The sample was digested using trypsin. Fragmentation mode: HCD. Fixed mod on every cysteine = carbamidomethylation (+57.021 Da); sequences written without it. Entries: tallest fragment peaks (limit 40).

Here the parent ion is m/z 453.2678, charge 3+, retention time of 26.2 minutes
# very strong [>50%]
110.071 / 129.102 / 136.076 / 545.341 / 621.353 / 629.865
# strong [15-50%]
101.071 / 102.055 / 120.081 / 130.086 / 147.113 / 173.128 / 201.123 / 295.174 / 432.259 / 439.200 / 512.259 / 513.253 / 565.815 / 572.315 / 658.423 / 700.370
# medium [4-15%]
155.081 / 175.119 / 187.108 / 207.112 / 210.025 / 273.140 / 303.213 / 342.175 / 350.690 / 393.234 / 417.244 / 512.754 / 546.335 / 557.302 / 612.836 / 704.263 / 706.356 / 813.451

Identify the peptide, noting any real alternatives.
VSRTQQLLERK
Conf.: secure, 99%

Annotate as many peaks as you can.
- 147.11: y1+ +K
- 303.21: y2+ +R
- 432.26: y3+ +E
- 545.34: y4+ +L
- 658.42: y5+ +L
- 629.87: y10++
- 187.11: b2+ +VS
- 572.32: b5+ +RTQ
- 700.37: b6+ +Q
- 350.69: b6++
- 813.45: b7+ +L
- 129.10: y1-H2O+
- 130.09: y1-NH3+
- 621.35: y10-NH3++
- 342.18: b6-NH3++
- 101.07: Q immonium
- 102.06: E immonium

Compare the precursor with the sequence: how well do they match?
The calculated m/z comes out at 453.2685, for an error of -1.6 ppm.

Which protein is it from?
Large ribosomal subunit protein mL38 (MRPL38, Q96DV4), residues 97 to 107.

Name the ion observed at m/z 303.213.
At m/z 303.213 the ion is y2+, which denotes the last 2 residues (RK), charge 1+.